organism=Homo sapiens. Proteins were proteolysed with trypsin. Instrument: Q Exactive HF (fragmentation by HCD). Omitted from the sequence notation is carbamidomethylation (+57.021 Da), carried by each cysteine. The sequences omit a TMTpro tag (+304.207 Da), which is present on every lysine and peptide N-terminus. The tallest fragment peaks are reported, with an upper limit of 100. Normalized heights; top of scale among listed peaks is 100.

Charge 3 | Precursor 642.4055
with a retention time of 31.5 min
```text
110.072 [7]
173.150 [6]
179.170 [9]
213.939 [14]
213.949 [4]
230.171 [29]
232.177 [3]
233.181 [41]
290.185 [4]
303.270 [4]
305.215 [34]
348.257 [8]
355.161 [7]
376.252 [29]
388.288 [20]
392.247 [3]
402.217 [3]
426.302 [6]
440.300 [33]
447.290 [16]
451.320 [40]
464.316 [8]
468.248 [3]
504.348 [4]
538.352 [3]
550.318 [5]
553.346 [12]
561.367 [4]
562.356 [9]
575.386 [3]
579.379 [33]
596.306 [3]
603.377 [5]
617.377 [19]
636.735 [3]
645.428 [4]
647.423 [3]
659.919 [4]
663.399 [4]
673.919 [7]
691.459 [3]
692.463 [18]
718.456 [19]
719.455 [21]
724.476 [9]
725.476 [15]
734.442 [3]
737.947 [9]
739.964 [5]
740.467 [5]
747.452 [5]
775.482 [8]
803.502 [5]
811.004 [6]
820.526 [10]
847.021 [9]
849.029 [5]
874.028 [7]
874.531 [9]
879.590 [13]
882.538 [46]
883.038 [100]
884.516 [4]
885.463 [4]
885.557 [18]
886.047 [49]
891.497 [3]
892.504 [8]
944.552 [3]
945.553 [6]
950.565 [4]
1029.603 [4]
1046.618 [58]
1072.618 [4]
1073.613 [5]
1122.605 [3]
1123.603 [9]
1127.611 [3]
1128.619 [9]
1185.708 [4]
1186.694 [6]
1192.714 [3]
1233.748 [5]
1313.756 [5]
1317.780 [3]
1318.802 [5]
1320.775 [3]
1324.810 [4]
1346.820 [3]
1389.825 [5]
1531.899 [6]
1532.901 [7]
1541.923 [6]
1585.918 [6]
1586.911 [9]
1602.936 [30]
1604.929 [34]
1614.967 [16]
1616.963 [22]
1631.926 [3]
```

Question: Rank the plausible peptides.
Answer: AAKPEQIQK [very high, 99%]

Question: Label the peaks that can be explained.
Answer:
y1	451.320
y2	579.379
y3	692.463
y4	820.526
y6	1046.618
y7++	739.964
y8++	775.482
b1	376.252
b2	447.290
b3	879.590
b3++	440.300
b5++	553.346
b6	1233.748
b6++	617.377
b7	1346.820
b7++	673.919
b8++	737.947
y2-H2O	561.367
y2-NH3	562.356
y4-NH3	803.502
a1	348.257
p-NH3+++	636.735
int. PEQ	355.161
int. PEQI	468.248
int. PEQIQ	596.306
whole tag	305.215
y7++ iso1	740.467